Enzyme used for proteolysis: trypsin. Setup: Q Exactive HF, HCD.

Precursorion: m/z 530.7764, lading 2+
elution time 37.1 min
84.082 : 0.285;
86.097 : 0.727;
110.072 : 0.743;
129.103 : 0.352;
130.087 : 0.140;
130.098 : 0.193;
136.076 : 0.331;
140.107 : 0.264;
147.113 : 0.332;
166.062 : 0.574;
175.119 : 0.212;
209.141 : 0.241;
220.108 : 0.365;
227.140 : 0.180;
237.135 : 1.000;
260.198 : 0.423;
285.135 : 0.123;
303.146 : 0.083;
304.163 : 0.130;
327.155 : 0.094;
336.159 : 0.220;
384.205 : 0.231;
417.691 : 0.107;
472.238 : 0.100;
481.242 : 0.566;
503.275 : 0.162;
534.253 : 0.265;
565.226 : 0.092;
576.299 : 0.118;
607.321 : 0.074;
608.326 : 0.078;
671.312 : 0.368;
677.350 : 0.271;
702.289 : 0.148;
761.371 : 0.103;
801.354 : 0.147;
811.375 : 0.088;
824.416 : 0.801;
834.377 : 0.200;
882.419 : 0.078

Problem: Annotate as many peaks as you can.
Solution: y1 +K at 147.11, y2 +L at 260.20, y5 +SND at 576.30, y6 +T at 677.35, y7 +F at 824.42, y8(2+) +H at 481.24, b2 +VH at 237.14, b3 +F at 384.21, b7 at 801.35, y1-18 at 129.10, y1-17 at 130.09, y4-17 at 472.24, a2 at 209.14, internal-HF at 285.14, internal-FTS at 336.16, imm. K-17 at 84.08, imm. L/I at 86.10, imm. H at 110.07

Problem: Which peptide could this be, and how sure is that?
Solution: VHFTSNDLK [almost certain]

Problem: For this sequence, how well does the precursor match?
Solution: That is an error of +3.1 ppm, since the calculated m/z is 530.7747.

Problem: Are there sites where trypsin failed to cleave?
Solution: It has none.